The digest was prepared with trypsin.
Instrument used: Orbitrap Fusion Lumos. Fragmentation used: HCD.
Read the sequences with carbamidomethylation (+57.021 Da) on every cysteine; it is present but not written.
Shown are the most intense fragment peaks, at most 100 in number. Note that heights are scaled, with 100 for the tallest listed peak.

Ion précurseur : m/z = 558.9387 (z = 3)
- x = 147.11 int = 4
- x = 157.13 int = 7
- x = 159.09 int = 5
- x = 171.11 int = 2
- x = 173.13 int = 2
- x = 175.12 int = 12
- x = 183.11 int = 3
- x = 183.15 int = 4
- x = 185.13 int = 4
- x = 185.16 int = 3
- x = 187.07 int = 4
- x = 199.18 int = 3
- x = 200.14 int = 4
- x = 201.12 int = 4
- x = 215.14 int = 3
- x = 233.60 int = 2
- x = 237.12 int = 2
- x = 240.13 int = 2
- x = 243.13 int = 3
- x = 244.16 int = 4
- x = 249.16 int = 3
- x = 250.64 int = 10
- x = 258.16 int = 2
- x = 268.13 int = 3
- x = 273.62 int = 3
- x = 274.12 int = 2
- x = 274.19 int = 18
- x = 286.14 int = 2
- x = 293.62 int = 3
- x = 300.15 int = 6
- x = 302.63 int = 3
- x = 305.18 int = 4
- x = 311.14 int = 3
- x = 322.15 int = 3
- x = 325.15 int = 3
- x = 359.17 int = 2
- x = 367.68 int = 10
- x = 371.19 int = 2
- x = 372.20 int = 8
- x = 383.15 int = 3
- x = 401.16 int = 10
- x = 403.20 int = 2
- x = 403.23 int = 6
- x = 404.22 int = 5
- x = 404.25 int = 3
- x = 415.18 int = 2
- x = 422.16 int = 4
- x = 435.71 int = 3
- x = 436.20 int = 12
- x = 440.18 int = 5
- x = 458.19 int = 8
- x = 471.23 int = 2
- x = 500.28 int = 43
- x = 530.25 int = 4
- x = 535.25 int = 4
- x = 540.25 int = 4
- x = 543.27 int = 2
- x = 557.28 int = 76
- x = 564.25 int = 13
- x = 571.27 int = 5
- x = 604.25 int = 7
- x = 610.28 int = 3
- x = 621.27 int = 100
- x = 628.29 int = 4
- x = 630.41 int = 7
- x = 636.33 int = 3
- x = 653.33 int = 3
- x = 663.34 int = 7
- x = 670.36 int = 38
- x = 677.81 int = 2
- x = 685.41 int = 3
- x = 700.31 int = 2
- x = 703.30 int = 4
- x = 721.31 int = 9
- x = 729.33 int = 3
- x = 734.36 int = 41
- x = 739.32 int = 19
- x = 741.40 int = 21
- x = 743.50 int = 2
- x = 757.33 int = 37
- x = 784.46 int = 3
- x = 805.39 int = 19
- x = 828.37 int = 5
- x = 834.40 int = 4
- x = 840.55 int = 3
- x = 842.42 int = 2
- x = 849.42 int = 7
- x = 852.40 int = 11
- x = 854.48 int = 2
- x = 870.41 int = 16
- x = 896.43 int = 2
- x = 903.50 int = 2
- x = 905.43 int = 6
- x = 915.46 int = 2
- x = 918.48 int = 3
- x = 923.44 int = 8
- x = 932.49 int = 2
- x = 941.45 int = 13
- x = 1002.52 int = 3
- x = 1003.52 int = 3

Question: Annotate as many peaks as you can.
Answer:
  157.13 int. LA-CO
  171.11 int. LG
  175.12 y1
  185.13 int. LA
  187.07 int. GE
  215.14 int. EL-CO
  243.13 int. EL
  258.16 y2-CH4SO
  268.13 int. PST-H2O
  274.12 y4-NH3++
  286.14 int. PST
  300.15 int. LGE
  302.63 y5-NH3++
  311.14 y5++
  322.15 y2
  325.15 b4-H2O
  359.17 y6-NH3++
  367.68 y6++
  371.19 int. GELA
  372.20 y3-CH4SO
  401.16 int. PSTD
  403.20 y7++
  415.18 int. DLGE
  436.20 y3
  440.18 b5-H2O
  458.19 b5
  543.27 a6
  557.28 y5-CH4SO
  564.25 y4
  571.27 b6
  604.25 y5-NH3
  610.28 b7-H2O
  621.27 y5
  628.29 b7
  670.36 y6-CH4SO
  729.33 a8
  734.36 y6
  739.32 b8-H2O
  741.40 y7-CH4SO
  757.33 b8
  805.39 y7
  842.42 a9
  852.40 b9-H2O
  854.48 y8-CH4SO
  870.41 b9
  918.48 y8
  923.44 b10-H2O
  941.45 b10

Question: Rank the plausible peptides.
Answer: GPSTDLGELALGQNM(ox)R - confident, 99%

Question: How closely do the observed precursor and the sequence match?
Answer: Calculated m/z: 558.9420; error: -6.0 ppm.

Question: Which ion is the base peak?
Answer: m/z 621.27 corresponds to y5, i.e. the last 5 residues (GQNMR), charge 1+.

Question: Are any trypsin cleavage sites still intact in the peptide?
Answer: No, none.